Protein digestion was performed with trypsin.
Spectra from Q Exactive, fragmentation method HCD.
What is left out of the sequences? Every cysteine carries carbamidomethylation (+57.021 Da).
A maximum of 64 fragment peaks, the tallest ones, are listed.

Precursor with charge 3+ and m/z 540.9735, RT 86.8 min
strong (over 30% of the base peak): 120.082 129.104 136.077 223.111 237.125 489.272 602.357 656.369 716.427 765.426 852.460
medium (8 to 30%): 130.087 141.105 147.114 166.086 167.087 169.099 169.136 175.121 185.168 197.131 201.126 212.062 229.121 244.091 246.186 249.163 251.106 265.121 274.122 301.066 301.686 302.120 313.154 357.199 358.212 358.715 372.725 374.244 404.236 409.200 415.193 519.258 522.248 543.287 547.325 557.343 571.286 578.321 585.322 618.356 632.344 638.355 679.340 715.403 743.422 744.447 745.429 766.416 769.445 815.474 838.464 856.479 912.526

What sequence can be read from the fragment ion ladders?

The precursor at m/z 540.9735 with charge 3+ has a neutral mass of 1619.899 Da.

The y ladder begins at 19.018 (water plus a proton) and is read from the C-terminus:
y1 147.114: +128.096 = K
y2 246.186: +99.072 = V
y3 374.244: +128.058 = Q
y4 489.272: +115.028 = D
y5 602.357: +113.085 = L/I
y6 765.426: +163.069 = Y
y7 852.460: +87.034 = S
What is left from the last y ion to MH+: 768.45 = an unassigned stretch

In the b series, reading runs from the N-terminus and begins at a proton (1.007):
b? 585.322: +584.315 = an unassigned stretch
b? 656.369: +71.047 = A
b? 769.445: +113.076 = L/I
b? 856.479: +87.034 = S

Reading, N- to C-terminus: [gap 584.315]ALSYLDQVK (unresolved stretches are given as masses). L is written for L/I.

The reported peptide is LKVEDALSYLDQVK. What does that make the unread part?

LKVED accounts for the 584.315 gap (calc. 584.317).
The whole peptide comes to 1619.877 Da, against 1619.899 measured.

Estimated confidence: secure
Assigned peaks: 136.077 [immonium Y], 602.357 [y5], 852.460 [y7], 129.104 [y1-18], 489.272 [y4], 656.369 [b6], 765.426 [y6], 147.114 [y1], 769.445 [b7], 374.244 [y3], 838.464 [b8-18], 585.322 [b5], 856.479 [b8], 246.186 [y2], 679.340 [b12-18^2+], 638.355 [b6-18], 130.087 [y1-17], 301.686 [y5^2+]